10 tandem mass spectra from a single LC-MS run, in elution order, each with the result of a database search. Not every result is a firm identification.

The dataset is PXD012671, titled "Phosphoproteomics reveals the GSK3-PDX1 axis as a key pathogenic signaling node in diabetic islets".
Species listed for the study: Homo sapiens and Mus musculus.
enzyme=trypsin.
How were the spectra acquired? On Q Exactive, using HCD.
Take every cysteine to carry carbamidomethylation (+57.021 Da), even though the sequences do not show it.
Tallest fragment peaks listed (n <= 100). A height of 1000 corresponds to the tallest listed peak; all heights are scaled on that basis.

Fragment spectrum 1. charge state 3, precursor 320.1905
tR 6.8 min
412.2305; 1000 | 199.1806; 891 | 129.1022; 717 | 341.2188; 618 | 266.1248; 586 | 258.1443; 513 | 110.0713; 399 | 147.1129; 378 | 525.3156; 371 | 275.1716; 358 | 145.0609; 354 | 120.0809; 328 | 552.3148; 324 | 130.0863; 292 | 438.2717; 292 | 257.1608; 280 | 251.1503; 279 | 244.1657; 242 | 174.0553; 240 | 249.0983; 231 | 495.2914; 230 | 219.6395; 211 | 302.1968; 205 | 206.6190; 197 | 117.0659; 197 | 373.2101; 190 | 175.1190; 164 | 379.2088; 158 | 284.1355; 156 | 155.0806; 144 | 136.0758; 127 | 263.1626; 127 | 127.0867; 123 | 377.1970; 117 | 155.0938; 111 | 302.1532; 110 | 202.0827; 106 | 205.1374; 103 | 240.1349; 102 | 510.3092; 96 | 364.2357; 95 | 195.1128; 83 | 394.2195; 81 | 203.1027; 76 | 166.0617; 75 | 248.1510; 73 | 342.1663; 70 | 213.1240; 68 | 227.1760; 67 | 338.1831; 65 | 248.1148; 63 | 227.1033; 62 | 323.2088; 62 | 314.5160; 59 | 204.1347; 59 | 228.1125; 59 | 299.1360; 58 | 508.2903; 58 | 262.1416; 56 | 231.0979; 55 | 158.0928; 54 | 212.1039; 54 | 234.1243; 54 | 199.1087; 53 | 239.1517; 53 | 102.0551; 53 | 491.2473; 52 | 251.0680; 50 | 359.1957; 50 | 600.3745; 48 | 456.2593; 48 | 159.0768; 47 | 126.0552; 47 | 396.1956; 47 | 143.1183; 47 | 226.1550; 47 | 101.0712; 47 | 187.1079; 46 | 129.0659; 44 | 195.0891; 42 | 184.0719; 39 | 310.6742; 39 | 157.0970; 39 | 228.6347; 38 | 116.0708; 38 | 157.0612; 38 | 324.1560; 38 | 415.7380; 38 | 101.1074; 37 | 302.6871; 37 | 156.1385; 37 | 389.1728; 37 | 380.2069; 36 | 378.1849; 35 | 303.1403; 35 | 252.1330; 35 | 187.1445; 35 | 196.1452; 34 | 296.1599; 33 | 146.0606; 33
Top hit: KTEVKPEK 90%
Cleavages seen: 5 of 7
Neutral mass: 957.550 Da
Peaks accounted for:
ion	m/z
a1	101.1074
immonium E	102.0551
y1-H2O	129.1022
y1-NH3	130.0863
y1	147.1129
y3^2	187.1079
b2-NH3	213.1240
y4^2	251.1503
y2-H2O	258.1443
p-NH3^3	314.5160
b3-NH3	342.1663
b3	359.1957
y3	373.2101
y7^2	415.7380
y5	600.3745
Probably mixed in: SGGPPPK (2+), giving b2 145.0609, b3 202.0827, y2 244.1657, b4 299.1360, y3 341.2188, y4 438.2717, y5 495.2914, y6 552.3148

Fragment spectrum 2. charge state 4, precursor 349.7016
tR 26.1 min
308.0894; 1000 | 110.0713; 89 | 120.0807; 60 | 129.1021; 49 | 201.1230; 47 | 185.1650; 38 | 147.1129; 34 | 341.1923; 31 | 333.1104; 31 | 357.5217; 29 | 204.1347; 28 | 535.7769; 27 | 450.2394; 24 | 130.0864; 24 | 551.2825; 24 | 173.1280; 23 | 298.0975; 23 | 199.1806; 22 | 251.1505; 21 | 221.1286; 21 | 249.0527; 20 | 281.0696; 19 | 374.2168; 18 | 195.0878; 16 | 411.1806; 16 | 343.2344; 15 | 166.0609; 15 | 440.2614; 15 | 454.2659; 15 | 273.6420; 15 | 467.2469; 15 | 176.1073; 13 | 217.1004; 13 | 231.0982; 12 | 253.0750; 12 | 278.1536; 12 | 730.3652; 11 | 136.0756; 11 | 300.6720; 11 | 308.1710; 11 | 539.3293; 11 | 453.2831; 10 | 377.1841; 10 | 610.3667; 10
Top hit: VILHGEHAVVHGK 99%
Cleavages seen: 9 of 12
Neutral mass: 1394.777 Da
Peaks accounted for:
ion	m/z
immonium H	110.0713
y1-H2O	129.1021
y1-NH3	130.0864
y1	147.1129
a2	185.1650
y2	204.1347
y3	341.1923
y10^3	357.5217
y7^2	374.2168
y4	440.2614
y9^2	467.2469
y10^2	535.7769
y5	539.3293
y6	610.3667

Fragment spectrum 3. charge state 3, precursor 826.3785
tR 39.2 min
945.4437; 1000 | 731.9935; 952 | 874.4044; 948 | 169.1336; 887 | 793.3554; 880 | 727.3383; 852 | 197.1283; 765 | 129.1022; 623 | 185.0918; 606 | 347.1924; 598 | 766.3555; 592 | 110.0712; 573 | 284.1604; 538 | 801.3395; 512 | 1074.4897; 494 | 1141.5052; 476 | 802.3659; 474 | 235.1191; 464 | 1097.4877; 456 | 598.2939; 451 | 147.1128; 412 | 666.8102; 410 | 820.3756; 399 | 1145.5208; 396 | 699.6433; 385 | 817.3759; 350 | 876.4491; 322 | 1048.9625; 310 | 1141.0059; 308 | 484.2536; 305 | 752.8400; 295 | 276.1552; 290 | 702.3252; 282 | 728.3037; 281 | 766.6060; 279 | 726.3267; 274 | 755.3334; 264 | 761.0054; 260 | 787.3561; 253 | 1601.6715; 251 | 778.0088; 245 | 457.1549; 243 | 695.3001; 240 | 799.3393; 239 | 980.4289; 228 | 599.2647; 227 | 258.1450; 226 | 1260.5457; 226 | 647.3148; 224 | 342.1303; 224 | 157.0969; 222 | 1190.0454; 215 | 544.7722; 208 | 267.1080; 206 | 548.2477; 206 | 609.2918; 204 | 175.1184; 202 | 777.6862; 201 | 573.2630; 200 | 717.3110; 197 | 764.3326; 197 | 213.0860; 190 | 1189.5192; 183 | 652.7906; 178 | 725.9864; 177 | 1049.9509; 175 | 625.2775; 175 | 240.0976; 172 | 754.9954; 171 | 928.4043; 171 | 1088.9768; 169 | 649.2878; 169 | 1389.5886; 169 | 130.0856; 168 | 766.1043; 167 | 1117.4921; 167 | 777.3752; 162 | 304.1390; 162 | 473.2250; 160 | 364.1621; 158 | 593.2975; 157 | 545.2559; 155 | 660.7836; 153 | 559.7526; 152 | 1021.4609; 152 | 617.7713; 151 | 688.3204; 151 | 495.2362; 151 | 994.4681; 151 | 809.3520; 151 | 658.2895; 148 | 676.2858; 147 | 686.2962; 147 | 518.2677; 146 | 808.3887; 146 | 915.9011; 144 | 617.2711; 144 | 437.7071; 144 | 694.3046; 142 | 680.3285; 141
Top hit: VPSPHETKPDEDAEAFENHAEK 99%
Cleavages seen: 19 of 21
Protein: Calmin (CLMN, Q96JQ2)
Neutral mass: 2476.114 Da
Peaks accounted for:
ion	m/z
immonium H	110.0712
y1-H2O	129.1022
y1-NH3	130.0856
y1	147.1128
internal PS-CO	157.0969
a2	169.1336
internal PS	185.0918
b2	197.1283
internal PD	213.0860
internal PH	235.1191
y2-H2O	258.1450
internal HE	267.1080
y2	276.1552
b3	284.1604
internal PDE	342.1303
y3	347.1924
internal PHE	364.1621
y7^2	437.7071
internal PDED	457.1549
y8^2	473.2250
y4	484.2536
b5	518.2677
b10^2	544.7722
internal PSPHE	548.2477
y10^2	573.2630
y5	598.2939
b11^2	609.2918
b6	647.3148
b12-NH3^2	658.2895
b12^2	666.8102
y12-H2O^2	686.2962
y12^2	695.3001
b13^2	702.3252
y6	727.3383
y19^3	731.9935
y20^3	761.0054
b15-H2O^2	793.3554
y14^2	801.3395
b15^2	802.3659
p-H2O^3	820.3756
y7	874.4044
b8	876.4491
y8	945.4437
y17^2	980.4289
y18^2	1048.9625
y9	1074.4897
y19-NH3^2	1088.9768
y19^2	1097.4877
y20^2	1141.0059
y20^2 M+1	1141.5052
y10	1145.5208
y21^2	1189.5192
y11	1260.5457
y12	1389.5886
y14	1601.6715

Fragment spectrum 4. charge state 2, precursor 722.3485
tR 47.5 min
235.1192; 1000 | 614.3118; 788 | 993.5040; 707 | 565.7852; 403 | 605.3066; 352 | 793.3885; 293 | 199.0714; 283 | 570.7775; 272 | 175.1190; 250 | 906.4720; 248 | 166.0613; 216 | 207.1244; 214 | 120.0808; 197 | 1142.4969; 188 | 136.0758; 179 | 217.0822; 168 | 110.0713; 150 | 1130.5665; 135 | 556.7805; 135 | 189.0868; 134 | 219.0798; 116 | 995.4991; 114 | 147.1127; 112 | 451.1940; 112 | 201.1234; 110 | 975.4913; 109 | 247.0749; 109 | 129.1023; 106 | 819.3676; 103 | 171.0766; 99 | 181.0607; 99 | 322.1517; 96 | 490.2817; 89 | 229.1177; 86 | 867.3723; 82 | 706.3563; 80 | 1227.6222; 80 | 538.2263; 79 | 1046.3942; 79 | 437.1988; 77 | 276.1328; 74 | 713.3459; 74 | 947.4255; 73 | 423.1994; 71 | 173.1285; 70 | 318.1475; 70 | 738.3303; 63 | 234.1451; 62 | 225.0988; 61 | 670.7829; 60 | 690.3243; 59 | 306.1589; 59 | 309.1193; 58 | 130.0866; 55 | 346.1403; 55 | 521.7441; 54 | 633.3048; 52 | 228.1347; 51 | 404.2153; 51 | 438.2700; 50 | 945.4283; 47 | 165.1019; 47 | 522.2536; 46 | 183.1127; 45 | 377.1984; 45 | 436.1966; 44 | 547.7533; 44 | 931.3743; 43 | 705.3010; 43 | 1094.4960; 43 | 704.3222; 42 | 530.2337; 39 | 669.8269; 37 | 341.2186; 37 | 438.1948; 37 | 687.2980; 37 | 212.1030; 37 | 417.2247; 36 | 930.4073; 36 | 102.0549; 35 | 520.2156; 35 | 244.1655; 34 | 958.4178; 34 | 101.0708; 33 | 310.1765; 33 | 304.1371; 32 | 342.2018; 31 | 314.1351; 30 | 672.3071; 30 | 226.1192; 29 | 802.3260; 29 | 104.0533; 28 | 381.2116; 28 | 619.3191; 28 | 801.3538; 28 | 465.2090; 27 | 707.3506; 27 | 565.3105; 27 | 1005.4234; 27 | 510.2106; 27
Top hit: SEPHSLSSEALMR 99%
Cleavages seen: 10 of 12
Protein: Diablo IAP-binding mitochondrial protein (DIABLO, Q9NR28)
Neutral mass: 1442.682 Da
Peaks accounted for:
ion	m/z
immonium E	102.0549
immonium M	104.0533
immonium H	110.0713
internal SL-CO	173.1285
y1	175.1190
internal SL-H2O	183.1127
a2	189.0868
b2-H2O	199.0714
internal SL	201.1234
internal PH-CO	207.1244
b2	217.0822
internal HS	225.0988
internal PH	235.1192
y2	306.1589
b3	314.1351
internal PHS	322.1517
a4	423.1994
b4	451.1940
y4	490.2817
b5-H2O	520.2156
b5	538.2263
y10-H2O^2	556.7805
y10^2	565.7852
y11-H2O^2	605.3066
y11^2	614.3118
y5	619.3191
b6-H2O	633.3048
y12-H2O^2	669.8269
y6	706.3563
p-H2O^2	713.3459
y7	793.3885
y8	906.4720
y9-H2O	975.4913
y9	993.5040
y10	1130.5665
y11	1227.6222

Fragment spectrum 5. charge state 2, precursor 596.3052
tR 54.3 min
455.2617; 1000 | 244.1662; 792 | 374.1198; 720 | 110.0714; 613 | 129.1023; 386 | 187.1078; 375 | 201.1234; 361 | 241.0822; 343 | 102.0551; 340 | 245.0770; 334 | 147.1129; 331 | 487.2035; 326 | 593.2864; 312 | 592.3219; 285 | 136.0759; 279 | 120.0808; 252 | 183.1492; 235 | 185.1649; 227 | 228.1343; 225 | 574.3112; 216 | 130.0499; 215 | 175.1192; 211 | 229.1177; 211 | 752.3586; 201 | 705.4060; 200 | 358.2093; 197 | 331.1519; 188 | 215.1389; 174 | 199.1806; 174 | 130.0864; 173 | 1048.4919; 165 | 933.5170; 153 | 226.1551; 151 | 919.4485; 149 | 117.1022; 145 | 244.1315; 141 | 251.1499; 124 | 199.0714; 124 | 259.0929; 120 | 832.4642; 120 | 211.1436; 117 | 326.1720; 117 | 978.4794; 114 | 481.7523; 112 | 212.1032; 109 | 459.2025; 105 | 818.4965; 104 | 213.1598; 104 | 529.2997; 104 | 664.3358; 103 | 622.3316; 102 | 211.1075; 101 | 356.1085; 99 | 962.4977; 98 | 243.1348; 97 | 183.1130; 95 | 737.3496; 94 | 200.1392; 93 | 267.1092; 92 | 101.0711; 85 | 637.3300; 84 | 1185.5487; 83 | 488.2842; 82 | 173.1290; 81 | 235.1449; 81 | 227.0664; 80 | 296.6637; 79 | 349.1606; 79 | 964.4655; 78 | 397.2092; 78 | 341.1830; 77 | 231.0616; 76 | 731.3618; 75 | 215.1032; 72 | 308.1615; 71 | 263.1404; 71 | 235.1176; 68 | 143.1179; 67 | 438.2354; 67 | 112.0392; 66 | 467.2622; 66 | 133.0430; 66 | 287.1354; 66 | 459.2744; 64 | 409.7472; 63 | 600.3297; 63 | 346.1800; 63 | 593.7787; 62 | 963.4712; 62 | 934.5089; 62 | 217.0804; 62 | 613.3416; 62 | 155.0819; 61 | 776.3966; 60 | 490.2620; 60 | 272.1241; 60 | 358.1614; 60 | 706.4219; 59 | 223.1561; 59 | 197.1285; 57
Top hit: EIDEHAPGVPK 75%; else VEPLDFGGTQK picked at isotope +1 15%
More than one sequence is compatible with the scan.
Neutral mass: 1190.596 Da
Peaks accounted for under the best match:
ion	m/z
a1	102.0551
immonium H	110.0714
y1-H2O	129.1023
y1-NH3	130.0864
y1	147.1129
a2	215.1389
y2-H2O	226.1551
b2	243.1348
y2	244.1662
b3	358.1614
b4	487.2035
y7	705.4060

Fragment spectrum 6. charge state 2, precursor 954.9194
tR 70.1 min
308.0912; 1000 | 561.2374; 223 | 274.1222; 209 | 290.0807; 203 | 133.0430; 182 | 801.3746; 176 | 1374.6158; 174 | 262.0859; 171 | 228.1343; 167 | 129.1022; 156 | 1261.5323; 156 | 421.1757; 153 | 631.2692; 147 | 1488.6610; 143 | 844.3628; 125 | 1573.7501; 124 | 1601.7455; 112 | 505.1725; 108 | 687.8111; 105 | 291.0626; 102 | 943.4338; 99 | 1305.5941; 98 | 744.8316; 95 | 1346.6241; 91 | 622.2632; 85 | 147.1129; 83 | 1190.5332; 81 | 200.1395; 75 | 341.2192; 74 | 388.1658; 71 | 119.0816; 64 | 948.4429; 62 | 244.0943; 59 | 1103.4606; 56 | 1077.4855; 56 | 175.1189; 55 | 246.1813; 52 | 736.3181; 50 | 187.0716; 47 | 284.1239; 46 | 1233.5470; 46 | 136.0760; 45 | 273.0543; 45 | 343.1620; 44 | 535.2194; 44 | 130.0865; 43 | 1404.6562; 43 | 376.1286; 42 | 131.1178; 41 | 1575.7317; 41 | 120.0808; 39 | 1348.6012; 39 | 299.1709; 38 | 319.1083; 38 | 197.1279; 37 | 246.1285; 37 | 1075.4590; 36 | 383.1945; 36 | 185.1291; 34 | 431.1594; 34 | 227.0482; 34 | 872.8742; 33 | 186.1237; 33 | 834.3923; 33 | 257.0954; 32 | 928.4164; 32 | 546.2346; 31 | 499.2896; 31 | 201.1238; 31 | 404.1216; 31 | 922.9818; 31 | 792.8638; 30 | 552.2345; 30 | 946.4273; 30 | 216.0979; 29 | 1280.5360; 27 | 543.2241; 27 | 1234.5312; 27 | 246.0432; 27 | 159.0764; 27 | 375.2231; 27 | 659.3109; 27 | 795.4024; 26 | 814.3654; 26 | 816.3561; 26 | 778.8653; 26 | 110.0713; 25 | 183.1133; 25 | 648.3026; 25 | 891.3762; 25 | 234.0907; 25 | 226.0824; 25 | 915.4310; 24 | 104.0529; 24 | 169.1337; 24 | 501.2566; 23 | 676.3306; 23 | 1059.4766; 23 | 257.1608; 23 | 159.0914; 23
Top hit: TCNEVDLENSADWEVK 90%
Cleavages seen: 11 of 15
Protein: Rho GTPase-activating protein 10 (ARHGAP10, A1A4S6)
Neutral mass: 1907.824 Da
Peaks accounted for:
ion	m/z
y1-H2O	129.1022
y1-NH3	130.0865
immonium C(cam)	133.0430
y1	147.1129
immonium W	159.0914
a2	234.0907
y2	246.1813
b2	262.0859
y3	375.2231
b3	376.1286
b4	505.1725
y5	676.3306
y7	834.3923
y8	948.4429
y9-H2O	1059.4766
y9	1077.4855
y11	1305.5941
y12	1404.6562

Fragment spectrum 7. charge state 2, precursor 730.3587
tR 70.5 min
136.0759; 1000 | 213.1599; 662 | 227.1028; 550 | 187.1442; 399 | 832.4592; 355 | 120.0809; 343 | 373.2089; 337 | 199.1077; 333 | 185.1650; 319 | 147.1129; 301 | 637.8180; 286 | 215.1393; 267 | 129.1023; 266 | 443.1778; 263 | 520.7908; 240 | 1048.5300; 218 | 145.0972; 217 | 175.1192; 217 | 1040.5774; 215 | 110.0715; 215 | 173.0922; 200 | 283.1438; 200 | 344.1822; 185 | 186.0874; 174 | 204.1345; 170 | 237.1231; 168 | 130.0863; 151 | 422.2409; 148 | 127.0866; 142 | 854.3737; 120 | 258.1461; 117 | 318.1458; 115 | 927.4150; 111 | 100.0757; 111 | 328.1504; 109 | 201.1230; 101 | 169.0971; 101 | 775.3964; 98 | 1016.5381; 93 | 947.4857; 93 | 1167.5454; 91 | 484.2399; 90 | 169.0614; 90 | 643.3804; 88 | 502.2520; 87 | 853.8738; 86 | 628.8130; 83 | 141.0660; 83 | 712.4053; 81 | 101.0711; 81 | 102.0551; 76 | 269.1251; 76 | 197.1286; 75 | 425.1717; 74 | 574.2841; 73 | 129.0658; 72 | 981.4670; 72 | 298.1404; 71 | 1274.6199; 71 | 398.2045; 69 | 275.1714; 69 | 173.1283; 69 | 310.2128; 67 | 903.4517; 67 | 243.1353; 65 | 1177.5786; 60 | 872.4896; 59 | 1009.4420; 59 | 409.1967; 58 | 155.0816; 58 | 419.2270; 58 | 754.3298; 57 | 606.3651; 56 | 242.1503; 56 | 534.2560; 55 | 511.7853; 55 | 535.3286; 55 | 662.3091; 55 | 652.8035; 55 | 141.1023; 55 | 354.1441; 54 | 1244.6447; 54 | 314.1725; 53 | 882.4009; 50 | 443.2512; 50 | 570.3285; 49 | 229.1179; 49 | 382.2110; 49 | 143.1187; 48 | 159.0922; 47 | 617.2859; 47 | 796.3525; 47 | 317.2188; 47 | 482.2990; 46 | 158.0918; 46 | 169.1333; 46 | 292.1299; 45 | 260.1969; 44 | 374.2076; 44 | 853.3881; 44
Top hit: ANPETDPEALFQK 99%
Cleavages seen: 10 of 12
Neutral mass: 1458.703 Da
Peaks accounted for:
ion	m/z
immonium Q	101.0711
immonium E	102.0551
immonium F	120.0809
y1-H2O	129.1023
y1-NH3	130.0863
y1	147.1129
a2	158.0918
b2-NH3	169.0614
b2	186.0874
y2-NH3	258.1461
y2	275.1714
b3	283.1438
internal PEA	298.1404
internal EAL	314.1725
internal PET	328.1504
y3	422.2409
internal PETD	443.1778
y4	535.3286
y5	606.3651
y11-H2O^2	628.8130
y11^2	637.8180
y7	832.4592
y8	947.4857
y9	1048.5300
b11-H2O	1167.5454
y10	1177.5786
y11	1274.6199
Probably mixed in: TIEVLQLQDQGSK (2+), giving b2 215.1393, b3 344.1822, y4 419.2270, b4 443.2512, y5 534.2560, y6 662.3091, y7 775.3964, y8 903.4517, y9 1016.5381, y11 1244.6447

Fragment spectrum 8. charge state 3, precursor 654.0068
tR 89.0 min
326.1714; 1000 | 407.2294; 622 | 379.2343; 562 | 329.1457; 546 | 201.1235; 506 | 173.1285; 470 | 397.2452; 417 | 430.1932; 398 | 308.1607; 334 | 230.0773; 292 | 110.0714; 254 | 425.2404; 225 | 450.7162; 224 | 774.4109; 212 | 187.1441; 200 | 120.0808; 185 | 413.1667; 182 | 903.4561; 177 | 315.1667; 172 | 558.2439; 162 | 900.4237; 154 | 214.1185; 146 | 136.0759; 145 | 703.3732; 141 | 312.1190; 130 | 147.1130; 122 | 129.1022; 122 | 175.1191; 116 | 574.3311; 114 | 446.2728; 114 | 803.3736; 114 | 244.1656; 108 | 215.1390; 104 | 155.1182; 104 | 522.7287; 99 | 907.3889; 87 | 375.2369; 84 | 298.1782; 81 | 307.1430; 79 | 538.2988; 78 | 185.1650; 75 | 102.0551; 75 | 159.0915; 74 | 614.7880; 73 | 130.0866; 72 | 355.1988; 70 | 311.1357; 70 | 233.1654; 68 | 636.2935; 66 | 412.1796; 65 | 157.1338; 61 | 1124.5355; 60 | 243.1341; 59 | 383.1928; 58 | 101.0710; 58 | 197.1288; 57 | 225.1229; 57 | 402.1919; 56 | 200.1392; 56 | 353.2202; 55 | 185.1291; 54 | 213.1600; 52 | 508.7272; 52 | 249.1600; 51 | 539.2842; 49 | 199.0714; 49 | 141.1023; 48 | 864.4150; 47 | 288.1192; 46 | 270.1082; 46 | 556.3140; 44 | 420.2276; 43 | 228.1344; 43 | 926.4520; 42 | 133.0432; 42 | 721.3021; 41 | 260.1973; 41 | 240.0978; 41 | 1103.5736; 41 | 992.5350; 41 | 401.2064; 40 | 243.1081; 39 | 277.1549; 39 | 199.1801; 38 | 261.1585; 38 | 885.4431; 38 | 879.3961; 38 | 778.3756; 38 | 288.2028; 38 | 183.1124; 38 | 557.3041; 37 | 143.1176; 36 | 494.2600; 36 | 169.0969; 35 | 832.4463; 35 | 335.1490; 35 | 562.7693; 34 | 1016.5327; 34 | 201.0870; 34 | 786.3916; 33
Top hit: ESAIQGSLASLEAEQASIR 90%
Cleavages seen: 13 of 18
Protein: FYVE and coiled-coil domain-containing protein 1 (FYCO1, Q9BQS8)
Neutral mass: 1958.999 Da
Peaks accounted for:
ion	m/z
immonium Q	101.0710
a1	102.0551
y1	175.1191
b2-H2O	199.0714
b3-H2O	270.1082
b3	288.1192
y2	288.2028
y3	375.2369
b4-H2O	383.1928
b4	401.2064
y4	446.2728
y5-NH3	557.3041
y5	574.3311
y6	703.3732
y7	774.4109
b8	786.3916
y8-H2O	885.4431
y8	903.4561
b10-H2O	926.4520
y9	1016.5327
y10	1103.5736

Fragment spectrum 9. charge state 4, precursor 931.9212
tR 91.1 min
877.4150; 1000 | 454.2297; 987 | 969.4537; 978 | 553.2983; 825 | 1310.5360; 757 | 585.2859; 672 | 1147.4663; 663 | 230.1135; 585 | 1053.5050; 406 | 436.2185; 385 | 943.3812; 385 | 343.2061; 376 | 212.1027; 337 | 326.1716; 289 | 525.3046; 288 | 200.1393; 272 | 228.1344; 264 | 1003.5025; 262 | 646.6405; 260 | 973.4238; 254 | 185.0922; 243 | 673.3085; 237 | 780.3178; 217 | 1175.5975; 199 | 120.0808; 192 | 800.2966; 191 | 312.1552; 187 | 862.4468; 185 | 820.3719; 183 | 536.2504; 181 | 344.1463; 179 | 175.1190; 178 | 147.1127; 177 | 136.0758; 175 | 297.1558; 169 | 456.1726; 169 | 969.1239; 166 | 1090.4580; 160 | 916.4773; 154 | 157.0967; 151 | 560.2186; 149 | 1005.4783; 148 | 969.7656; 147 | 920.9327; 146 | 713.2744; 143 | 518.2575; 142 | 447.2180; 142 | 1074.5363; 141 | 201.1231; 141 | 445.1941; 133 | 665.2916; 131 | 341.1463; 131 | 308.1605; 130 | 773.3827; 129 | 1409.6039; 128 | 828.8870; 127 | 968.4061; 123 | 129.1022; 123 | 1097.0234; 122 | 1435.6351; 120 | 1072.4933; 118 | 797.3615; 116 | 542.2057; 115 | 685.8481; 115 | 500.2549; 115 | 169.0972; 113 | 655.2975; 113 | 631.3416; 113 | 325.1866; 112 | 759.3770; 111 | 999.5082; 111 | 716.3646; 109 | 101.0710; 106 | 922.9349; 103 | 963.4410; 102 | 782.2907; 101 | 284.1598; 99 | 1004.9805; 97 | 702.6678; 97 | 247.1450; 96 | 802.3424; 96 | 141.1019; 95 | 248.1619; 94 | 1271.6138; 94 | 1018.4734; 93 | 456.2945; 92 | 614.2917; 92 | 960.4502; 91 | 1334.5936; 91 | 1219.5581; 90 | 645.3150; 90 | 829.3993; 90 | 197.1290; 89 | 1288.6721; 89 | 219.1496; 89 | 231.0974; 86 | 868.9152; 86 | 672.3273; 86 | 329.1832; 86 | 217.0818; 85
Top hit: DTLDDLFPNEDEQSPAPSPGGGDVSGQHGGYEIPAR 99%
Cleavages seen: 19 of 35
Protein: Kinesin light chain 2 (KLC2, Q9H0B6)
Neutral mass: 3723.656 Da
Peaks accounted for:
ion	m/z
immonium Q	101.0710
immonium F	120.0808
immonium Y	136.0758
y1	175.1190
internal PGG	212.1027
b2	217.0818
b3-H2O	312.1552
internal PNE	341.1463
y3	343.2061
internal LDD	344.1463
b4	445.1941
internal PNED	456.1726
y4	456.2945
y9^2	500.2549
b5-H2O	542.2057
b5	560.2186
y18^3	585.2859
y19^3	614.2917
y20^3	646.6405
b6-H2O	655.2975
b6	673.3085
y13^2	685.8481
y22^3	702.6678
internal PNEDEQ	713.2744
b7	820.3719
y17^2	828.8870
y8	862.4468
y18-NH3^2	868.9152
y18^2	877.4150
y19^2	920.9327
y20-H2O^2	960.4502
y20^2	969.4537
y9	999.5082
y21^2	1004.9805
y21^2 M+1	1005.4783
y22^2	1053.5050
y23^2	1097.0234
y12	1271.6138

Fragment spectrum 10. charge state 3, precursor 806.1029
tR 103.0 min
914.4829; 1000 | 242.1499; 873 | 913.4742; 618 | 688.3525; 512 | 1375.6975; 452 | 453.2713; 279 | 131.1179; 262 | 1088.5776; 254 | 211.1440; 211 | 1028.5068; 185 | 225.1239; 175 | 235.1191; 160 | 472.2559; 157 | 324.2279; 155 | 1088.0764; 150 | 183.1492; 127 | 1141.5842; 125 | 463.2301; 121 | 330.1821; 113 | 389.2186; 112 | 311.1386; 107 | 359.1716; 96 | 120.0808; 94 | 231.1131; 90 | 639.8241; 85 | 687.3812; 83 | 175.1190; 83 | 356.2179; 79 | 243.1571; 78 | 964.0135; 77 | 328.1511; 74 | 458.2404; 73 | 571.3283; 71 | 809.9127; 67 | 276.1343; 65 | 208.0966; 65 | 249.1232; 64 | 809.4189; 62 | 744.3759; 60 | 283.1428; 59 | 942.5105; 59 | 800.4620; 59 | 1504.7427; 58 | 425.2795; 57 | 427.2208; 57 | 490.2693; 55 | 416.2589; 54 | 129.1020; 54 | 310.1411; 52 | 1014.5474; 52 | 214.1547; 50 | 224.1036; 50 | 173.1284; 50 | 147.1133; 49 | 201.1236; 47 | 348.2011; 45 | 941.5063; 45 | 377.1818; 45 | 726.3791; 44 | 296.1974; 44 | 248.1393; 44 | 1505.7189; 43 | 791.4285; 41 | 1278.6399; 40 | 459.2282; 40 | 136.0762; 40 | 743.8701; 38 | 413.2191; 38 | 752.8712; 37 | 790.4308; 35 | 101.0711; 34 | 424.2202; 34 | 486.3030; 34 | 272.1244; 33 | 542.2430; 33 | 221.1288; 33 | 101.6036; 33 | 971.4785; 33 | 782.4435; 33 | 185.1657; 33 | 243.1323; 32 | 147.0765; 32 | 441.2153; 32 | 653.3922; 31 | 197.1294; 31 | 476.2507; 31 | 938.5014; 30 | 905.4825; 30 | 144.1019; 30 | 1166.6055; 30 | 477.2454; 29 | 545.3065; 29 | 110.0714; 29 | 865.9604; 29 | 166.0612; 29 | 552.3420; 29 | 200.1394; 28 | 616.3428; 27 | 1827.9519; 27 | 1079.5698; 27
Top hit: IQFTVPLLEPHLDPEAAEQIR 99%
Cleavages seen: 17 of 20
Neutral mass: 2415.287 Da
Peaks accounted for:
ion	m/z
immonium Q	101.0711
immonium H	110.0714
immonium F	120.0808
internal TV-CO	173.1284
y1	175.1190
internal PL-CO	183.1492
internal VP	197.1294
internal TV	201.1236
internal PL	211.1440
a2	214.1547
internal FT-CO	221.1288
b2-NH3	225.1239
internal FT-H2O	231.1131
internal PH	235.1191
b2	242.1499
internal LE	243.1323
internal QF-CO	248.1393
internal FT	249.1232
internal EAA	272.1244
internal QF	276.1343
internal PLL	324.2279
internal PHL	348.2011
internal LLE	356.2179
internal QFT-H2O	359.1716
internal QFT	377.1818
b3	389.2186
y3	416.2589
internal PLLE	453.2713
internal PHLD	463.2301
b4-H2O	472.2559
internal QFTV	476.2507
internal LEPH	477.2454
b4	490.2693
y4	545.3065
b5-H2O	571.3283
y5	616.3428
y11^2	639.8241
y6	687.3812
y12^2	688.3525
y13-H2O^2	743.8701
y13-H2O^2 M+1	744.3759
y13^2	752.8712
b7-NH3	782.4435
y14^2	809.4189
y15^2	865.9604
y16-H2O^2	905.4825
y8	913.4742
y16^2	914.4829
y17^2	964.0135
y18^2	1014.5474
y9	1028.5068
y19-NH3^2	1079.5698
y19^2	1088.0764
y19^2 M+1	1088.5776
y10	1141.5842
y11	1278.6399
y12	1375.6975
y13	1504.7427
y16	1827.9519